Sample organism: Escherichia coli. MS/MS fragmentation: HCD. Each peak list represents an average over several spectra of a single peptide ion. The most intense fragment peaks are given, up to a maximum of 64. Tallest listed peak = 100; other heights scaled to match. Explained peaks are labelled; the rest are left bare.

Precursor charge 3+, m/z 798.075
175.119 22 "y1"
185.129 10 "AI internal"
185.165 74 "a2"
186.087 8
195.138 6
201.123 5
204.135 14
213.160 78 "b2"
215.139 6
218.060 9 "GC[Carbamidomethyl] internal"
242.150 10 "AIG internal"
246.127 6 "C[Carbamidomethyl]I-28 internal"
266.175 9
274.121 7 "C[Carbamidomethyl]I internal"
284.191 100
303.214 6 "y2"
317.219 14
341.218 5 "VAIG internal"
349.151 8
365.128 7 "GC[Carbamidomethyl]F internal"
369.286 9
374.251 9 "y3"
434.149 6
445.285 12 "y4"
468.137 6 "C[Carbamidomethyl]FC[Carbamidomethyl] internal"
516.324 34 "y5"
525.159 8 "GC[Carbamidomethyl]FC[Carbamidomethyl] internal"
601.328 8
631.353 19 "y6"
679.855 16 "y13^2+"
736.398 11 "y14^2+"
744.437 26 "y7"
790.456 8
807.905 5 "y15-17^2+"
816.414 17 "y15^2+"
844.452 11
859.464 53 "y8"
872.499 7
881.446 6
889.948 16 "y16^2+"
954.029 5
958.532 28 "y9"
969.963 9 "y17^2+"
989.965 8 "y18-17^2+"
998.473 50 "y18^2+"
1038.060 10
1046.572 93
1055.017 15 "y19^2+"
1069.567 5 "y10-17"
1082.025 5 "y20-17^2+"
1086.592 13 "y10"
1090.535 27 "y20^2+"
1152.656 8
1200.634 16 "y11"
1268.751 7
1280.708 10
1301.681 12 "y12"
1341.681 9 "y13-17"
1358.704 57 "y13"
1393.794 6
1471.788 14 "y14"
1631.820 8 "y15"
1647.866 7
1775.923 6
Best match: LVAIGC[Carbamidomethyl]FC[Carbamidomethyl]IGTNQVDLDAAAKR (99%)
Modified residues: carbamidomethylation on C6 and carbamidomethylation on C8 | Molecular formula: C102H170N30O32S2 | Intensity explained: 66% | Backbone bonds with an ion: 20 of 21 | Protein match: D-3-phosphoglycerate dehydrogenase (serA, P0A9T0) | Location: 76-97 | Order not shown by the fragments: L1-V2